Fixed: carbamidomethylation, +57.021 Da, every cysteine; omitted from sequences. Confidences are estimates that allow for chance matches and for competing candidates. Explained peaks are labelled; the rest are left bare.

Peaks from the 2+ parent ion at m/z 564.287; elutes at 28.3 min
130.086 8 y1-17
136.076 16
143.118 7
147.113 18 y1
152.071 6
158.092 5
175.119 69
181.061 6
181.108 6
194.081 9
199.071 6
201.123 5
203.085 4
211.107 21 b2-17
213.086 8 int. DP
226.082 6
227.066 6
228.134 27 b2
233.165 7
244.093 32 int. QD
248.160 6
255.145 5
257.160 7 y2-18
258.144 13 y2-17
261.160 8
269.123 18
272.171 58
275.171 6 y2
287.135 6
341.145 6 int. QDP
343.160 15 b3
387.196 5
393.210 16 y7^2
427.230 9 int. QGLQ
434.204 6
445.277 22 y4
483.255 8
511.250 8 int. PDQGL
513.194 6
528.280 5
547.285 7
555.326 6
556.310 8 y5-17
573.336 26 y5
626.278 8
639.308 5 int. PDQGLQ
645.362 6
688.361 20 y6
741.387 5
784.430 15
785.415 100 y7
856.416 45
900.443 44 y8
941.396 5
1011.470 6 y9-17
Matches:
* VQDPDQGLQK [99%]
Modified residues: none
Elemental formula: C47H78N14O18
Calculated mass: 1126.5619 Da
Source protein: 26S proteasome non-ATPase regulatory subunit 2 homolog (KK1_014221, A0A151SVH8)
Location: 46-55
Taxon: Cajanus cajan

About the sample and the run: The sample was sourced from Cajanus cajan. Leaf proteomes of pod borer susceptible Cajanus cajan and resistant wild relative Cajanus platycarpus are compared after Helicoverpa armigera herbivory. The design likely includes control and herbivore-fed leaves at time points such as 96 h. Experimental condition: material: leaf. Protein cleavage by trypsin. The measurements were made on Q Exactive HF.